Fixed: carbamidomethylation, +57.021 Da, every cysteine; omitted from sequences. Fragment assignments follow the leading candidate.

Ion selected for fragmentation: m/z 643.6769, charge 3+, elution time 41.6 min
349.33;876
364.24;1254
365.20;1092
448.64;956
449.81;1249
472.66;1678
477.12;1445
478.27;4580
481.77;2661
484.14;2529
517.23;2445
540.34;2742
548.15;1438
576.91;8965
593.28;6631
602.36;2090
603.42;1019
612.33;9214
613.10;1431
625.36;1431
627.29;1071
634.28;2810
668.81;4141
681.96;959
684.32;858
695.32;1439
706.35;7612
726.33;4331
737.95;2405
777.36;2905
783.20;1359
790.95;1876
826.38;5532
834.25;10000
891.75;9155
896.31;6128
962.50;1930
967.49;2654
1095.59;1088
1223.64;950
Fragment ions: 834.25 y8 | 612.33 b14^2 | 891.75 b19^2 | 576.91 b13^2 | 706.35 y6 | 593.28 y5 | 826.38 b18^2 | 478.27 y4 | 726.33 b8 or b16^2 | 668.81 b15^2 | 777.36 y7 | 540.34 b6 | 481.77 y9^2 | 967.49 b11 | 484.14 b11^2 | 517.23 y10^2 | 602.36 y12^2 | 962.50 y9 | 790.95 b17^2 | 695.32 y14^2 | 1095.59 b12 | 627.29 b7 | 448.64 b10^2 | 1223.64 b14 | 349.33 y3
Putative IDs:
* IGIGAQSVGIAQGAIDEAMK [0.99]
Modifications: none
Precursor error: +2.7 ppm
Backbone bonds with an ion: 13 of 19
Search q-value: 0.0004
Neutral mass: 1928.009 Da
Order not shown by the fragments: I1-Q6, G9-I10

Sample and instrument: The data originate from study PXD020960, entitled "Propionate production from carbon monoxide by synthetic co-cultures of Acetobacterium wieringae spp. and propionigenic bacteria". The study's record names Acetobacterium wieringae and Anaerotignum neopropionicum DSM 3847. Conditions of this sample: strain: Acetobacterium wieringae strain JM + Anaerotignum neopropionicum DSM 3847; material: cell pellet; treatment: carbon monoxide with 20 mM acetate; medium: basal medium with 1 mM formate, 0.1 g/L yeast extract, 20 mM acetate, CO/N2/CO2 (50:30:20) headspace; time: day 15; extract: SDS lysate, in-gel trypsin digest; fraction: gel slice 1. Protease for the digest: trypsin. The mass spectrometer used was LTQ Orbitrap, with CID as the fragmentation method. Low-resolution MS/MS; allow 0.5 m/z on fragment masses.